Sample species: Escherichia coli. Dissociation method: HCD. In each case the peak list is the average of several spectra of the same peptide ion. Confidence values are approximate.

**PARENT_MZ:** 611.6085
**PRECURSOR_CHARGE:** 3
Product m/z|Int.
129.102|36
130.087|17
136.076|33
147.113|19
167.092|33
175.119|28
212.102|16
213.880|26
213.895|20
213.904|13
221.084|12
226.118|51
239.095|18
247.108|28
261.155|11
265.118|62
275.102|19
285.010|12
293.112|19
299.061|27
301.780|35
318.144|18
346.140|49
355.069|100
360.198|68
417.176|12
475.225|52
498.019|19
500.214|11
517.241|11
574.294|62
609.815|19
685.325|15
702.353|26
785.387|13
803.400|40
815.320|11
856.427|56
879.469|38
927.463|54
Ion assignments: y1 = 175.119, y3 = 360.198, y4 = 475.225, y5 = 574.294, y6 = 702.353, y6-NH3 = 685.325, y7-H3PO4 = 785.387, y8-H3PO4 = 856.427, y9-H3PO4 = 927.463, imm Y = 136.076
Proposed peptide: AKC[Carbamidomethyl]REYAAT[Phospho]QVDGQR
Confidence in the match: good
Other possibilities: AKC[Carbamidomethyl]REY[Phospho]AATQVDGQR - speculative
Same sequence; the site is what is uncertain.
Calculated monoisotopic mass: 1831.8036 Da
Explained intensity: 34%
Protein match: Isoleucine--tRNA ligase (ileS, P00956)
Protein positions: 124-138
Residues the ladder does not order: A1-T9, G13-Q14